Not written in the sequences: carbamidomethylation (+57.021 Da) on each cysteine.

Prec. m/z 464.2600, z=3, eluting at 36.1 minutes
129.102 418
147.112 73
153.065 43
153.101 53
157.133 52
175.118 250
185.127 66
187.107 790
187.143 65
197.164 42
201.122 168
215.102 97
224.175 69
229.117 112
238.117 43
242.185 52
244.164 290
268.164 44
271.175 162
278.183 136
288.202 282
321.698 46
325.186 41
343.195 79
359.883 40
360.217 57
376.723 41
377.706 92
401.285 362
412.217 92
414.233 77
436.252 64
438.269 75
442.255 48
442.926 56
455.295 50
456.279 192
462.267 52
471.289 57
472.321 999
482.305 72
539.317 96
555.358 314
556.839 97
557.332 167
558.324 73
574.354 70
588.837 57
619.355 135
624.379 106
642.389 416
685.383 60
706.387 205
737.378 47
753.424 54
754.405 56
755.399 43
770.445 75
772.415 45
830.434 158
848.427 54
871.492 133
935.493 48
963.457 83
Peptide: DVKLTQSM[Oxidation]AIIR, 0.99
Molecular formula: C59H107N17O19S
Calculated monoisotopic mass: 1389.7650 Da
Precursor error: -4.9 ppm
Bonds covered: 10 of 11
Taxon: Schistosoma japonicum
Matched peaks: AI-CO internal 157.133, y1 175.118, AI internal 185.127, a2 187.107, b2 215.102, KL internal 242.185, y2-NH3 271.175, y2 288.202, b3-H2O 325.186, b3 343.195, b7-H2O++ 377.706, y3 401.285, b4-H2O 438.269, precursor-CH4SO+++ 442.926, y4-NH3 455.295, b4 456.279, KLTQ internal 471.289, y4 472.321, b5-H2O 539.317, y5-CH4SO 555.358, y10-CH4SO++ 556.839, b5 557.332, y10++ 588.837, y5 619.355, y6-CH4SO 642.389, b6 685.383, y6 706.387, b7-H2O 754.405, y7-CH4SO 770.445, b7 772.415, y8-CH4SO 871.492, y8 935.493

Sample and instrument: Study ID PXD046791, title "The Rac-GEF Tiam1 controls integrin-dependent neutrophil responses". The sample analysed here came from Mus musculus. Experimental condition: material: neutrophils; treatment: fMLP; bait GST-Rac1-G15A; extract: GST-Rac1-G15A pull-down, high-pH reversed-phase fractions. Protease: trypsin. Spectra were recorded on Orbitrap Fusion Lumos using HCD fragmentation.